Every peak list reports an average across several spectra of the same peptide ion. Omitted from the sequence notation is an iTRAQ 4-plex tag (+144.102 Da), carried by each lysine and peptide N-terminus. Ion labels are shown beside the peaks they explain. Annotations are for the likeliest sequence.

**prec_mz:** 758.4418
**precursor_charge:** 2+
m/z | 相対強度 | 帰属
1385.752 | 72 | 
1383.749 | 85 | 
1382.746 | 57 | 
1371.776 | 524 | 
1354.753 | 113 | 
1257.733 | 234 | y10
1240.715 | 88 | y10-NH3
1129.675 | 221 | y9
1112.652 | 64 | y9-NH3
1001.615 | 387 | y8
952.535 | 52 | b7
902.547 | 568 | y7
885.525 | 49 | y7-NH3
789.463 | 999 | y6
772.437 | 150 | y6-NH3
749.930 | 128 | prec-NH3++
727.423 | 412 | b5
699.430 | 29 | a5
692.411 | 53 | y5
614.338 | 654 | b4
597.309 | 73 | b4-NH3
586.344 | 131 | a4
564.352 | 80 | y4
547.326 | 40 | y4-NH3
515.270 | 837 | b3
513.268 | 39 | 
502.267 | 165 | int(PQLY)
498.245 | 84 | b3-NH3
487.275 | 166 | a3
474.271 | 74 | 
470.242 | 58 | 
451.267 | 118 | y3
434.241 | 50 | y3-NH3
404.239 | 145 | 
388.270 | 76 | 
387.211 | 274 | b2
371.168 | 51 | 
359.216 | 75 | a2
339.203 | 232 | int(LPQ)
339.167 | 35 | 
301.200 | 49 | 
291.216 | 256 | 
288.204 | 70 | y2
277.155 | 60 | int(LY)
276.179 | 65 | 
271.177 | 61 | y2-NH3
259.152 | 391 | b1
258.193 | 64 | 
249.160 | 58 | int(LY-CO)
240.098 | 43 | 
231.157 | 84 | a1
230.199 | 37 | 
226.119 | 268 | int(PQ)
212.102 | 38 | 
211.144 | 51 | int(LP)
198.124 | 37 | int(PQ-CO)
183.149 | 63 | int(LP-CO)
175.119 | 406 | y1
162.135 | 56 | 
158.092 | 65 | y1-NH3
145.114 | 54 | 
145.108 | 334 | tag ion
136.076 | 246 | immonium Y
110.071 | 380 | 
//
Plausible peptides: {"NQQVLPQLYIR": "99%"}
Calculated mass: 1514.8691 Da
Intensity explained: 78%
Backbone bonds with an ion: 10 of 10
Order not fixed by the main ion series: none

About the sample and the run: Species of origin: Plasmodium falciparum. Fragmentation used: HCD.